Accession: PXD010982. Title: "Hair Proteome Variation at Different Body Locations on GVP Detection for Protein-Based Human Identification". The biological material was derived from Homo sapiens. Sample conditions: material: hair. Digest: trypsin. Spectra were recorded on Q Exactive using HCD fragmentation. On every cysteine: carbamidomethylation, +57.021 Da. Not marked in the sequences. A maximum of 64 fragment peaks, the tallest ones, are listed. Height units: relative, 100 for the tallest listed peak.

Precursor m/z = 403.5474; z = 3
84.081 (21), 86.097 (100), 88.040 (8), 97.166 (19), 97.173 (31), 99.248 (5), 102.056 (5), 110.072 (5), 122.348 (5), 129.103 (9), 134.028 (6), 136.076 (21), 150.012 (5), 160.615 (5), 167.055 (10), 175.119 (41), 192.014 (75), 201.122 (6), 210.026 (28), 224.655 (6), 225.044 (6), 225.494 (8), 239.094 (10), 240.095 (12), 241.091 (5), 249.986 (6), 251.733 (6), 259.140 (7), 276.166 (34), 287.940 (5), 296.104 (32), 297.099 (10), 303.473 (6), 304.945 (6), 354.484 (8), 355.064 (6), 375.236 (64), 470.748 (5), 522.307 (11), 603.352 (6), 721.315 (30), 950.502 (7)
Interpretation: KAQYDDIVTR
P(correct): 0.99
Modified residues: none | Calculated mass: 1207.6197 Da | Explained intensity: 48% | Observed mass: 1207.620 Da
Assignments: imm(K-NH3) = 84.081; imm(L/I) = 86.097; imm(D) = 88.040; imm(Y) = 136.076; y1 = 175.119; internal VT = 201.122; y2-NH3 = 259.140; y2 = 276.166; y3 = 375.236; y5 = 603.352; b6 = 721.315